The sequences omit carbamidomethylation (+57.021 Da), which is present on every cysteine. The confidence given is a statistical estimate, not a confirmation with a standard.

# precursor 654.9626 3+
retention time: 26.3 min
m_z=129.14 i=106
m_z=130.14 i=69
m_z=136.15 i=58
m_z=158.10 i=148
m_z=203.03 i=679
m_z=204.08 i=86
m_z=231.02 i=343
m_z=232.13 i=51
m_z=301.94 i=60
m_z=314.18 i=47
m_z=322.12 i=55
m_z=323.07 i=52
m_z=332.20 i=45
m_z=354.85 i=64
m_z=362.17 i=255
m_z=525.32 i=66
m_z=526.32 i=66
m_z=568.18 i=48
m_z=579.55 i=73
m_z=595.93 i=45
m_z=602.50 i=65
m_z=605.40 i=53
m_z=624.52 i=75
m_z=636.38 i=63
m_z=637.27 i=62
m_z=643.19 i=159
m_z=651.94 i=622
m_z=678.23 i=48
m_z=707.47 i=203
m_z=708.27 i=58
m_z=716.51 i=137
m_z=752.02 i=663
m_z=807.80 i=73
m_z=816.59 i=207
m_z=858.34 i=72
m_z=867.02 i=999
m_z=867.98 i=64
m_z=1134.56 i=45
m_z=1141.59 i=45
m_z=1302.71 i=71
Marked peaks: {"867.02": "y17^2", "203.03": "a2", "752.02": "y15^2", "651.94": "y13^2", "231.02": "b2", "362.17": "y4", "816.59": "y16^2", "707.47": "y14-H2O^2", "716.51": "y14^2", "129.14": "y1-H2O", "1302.71": "y13", "314.18": "b3-H2O", "1134.56": "y11", "332.20": "b3"}
Likeliest peptide: MVTEAEPADADREADAGSK - 0.90
Modifications: none; Molecular formula: C78H127N23O34S; Error: +1.2 ppm; Explained intensity: 71%; Protein: UPF0104 family protein (BK022_24825, A0A1S1NVD0); Protein's organism: Methylorubrum extorquens; Observed mass: 1961.866 Da; Order taken from the database: M1-V2, P7-A8, D9-D15, A16-K19

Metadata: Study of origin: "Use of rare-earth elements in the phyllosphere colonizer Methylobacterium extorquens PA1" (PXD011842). Sample species: Methylorubrum extorquens PA1. Sample conditions: strain: PA1; material: bacterial cells. Digestion protease: trypsin. Data were collected with HCD fragmentation on Orbitrap Fusion. Low-resolution MS/MS; allow 0.5 m/z on fragment masses.